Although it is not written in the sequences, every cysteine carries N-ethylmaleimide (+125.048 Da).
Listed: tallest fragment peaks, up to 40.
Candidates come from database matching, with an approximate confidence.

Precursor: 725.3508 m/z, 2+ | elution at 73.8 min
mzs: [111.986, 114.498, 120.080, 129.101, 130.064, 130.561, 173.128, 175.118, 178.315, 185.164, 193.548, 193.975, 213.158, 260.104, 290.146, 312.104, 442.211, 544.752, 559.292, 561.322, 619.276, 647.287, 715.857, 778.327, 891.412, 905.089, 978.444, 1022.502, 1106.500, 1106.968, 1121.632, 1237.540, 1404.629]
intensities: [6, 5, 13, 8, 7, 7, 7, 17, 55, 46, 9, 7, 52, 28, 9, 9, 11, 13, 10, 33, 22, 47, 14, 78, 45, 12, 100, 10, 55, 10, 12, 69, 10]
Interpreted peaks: 978.444 = y8, 778.327 = y6, 1237.540 = y10, 1106.500 = y9, 213.158 = b2, 647.287 = y5, 185.164 = a2, 891.412 = y7, 260.104 = internal MQ, 619.276 = y10++, 175.118 = y1, 544.752 = y9-H2O++, 559.292 = b5, 290.146 = y2
Rank 1: LVMQSIMGNWDR
Est. probability: 0.99
Modifications: none
Explained intensity: 71%
Backbone bonds with an ion: 8 of 11
Measured neutral mass: 1448.687 Da
Termini: one end was not made by the enzyme
Order not fixed by the main ion series: L1-V2, G8-W10

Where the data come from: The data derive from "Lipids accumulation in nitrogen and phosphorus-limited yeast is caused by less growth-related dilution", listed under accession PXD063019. Species in the dataset: Yarrowia lipolytica and Rhodotorula toruloides. Experimental condition: strain: IFO0880; material: cells; method: label-free data-dependent acquisition, Orbitrap Fusion Lumos. Proteins were cut into peptides with trypsin. Precursor fragmentation: HCD.